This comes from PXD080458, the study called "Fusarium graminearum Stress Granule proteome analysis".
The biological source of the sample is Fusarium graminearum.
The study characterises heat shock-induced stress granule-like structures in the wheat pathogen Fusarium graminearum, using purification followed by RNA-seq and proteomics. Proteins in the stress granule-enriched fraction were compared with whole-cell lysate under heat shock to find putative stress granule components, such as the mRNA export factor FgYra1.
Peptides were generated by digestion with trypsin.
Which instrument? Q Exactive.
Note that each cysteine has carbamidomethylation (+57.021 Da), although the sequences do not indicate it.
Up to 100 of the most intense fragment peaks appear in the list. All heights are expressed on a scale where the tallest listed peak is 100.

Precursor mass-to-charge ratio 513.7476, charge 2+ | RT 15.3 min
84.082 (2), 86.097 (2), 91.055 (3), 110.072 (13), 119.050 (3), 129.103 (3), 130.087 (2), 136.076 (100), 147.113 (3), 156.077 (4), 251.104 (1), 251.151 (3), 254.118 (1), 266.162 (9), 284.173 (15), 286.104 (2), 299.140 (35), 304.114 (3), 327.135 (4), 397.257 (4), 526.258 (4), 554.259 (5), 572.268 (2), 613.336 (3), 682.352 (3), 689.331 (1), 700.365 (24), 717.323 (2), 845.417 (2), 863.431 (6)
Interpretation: YYSSEIHK
Certainty: 99%
Alternative assignments: nothing close
PTMs: none; Chemical formula: C47H67N11O15; Mass error: -1.1 ppm; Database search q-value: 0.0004; Measured neutral mass: 1025.481 Da; Order taken from the database: S4-E5
Annotation: y1 147.113; y2 284.173; y3 397.257; y5 613.336; y6 700.365; y7 863.431; b2 327.135; y1-H2O 129.103; y1-NH3 130.087; y2-H2O 266.162; y6-H2O 682.352; y7-H2O 845.417; a2 299.140; int. YS 251.104; int. IH 251.151; int. SSE-H2O 286.104; int. SSE 304.114; imm K-NH3 84.082; imm L/I 86.097; imm H 110.072; imm Y 136.076